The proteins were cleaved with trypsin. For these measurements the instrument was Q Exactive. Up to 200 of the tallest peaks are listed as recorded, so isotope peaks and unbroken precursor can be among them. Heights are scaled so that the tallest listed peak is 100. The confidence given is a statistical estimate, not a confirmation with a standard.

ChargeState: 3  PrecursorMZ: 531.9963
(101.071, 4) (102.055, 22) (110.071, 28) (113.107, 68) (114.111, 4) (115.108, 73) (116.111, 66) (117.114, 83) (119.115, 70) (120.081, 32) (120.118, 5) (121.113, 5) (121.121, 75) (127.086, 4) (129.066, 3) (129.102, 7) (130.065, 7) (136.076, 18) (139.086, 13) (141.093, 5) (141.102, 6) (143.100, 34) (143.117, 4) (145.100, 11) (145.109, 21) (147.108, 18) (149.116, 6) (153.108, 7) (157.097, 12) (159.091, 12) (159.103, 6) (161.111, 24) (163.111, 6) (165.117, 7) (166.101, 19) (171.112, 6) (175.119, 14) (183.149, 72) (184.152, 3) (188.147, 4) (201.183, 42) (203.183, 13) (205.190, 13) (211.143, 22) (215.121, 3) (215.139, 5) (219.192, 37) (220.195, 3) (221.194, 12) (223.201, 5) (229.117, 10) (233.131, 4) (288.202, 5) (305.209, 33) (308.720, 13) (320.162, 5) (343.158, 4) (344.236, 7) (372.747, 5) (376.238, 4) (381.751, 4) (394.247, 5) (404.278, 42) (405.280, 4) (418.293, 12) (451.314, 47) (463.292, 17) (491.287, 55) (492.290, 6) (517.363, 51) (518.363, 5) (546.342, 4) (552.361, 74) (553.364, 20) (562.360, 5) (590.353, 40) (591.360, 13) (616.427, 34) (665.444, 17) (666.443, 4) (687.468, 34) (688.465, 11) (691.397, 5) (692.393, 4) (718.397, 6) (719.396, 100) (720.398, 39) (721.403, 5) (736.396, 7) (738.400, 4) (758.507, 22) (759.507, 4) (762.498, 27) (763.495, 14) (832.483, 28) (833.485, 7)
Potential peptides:
  [iTRAQ8plex]-WVELPITK[iTRAQ8plex], probability 0.99
PTMs: an iTRAQ 8-plex tag on the N-terminus and an iTRAQ 8-plex tag on K8 | Elemental formula: C62[13C]14H124N16[15N]2O18 | Monoisotopic mass: 1592.9751 Da | Error: -5.1 ppm | Intensity explained: 55% | Bond coverage: 7 of 7 | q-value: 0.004 | Measured neutral mass: 1592.967 Da
Ion assignments: 102.055 (imm. E), 113.107 (reporter), 114.111 (reporter), 115.108 (reporter), 116.111 (reporter), 117.114 (reporter), 119.115 (reporter), 120.118 (reporter), 121.113 (reporter), 121.121 (reporter), 159.091 (imm. W), 305.209 (intact tag), 372.747 (y4-H2O++), 381.751 (y4++), 451.314 (y1), 463.292 (a1), 491.287 (b1), 492.290 (b1 isotope), 552.361 (y2), 553.364 (y2 isotope), 562.360 (a2), 590.353 (b2), 591.360 (b2 isotope), 665.444 (y3), 666.443 (y3 isotope), 691.397 (a3), 719.396 (b3), 720.398 (b3 isotope), 721.403 (b3 2nd isotope), 762.498 (y4), 763.495 (y4 isotope), 832.483 (b4), 833.485 (b4 isotope)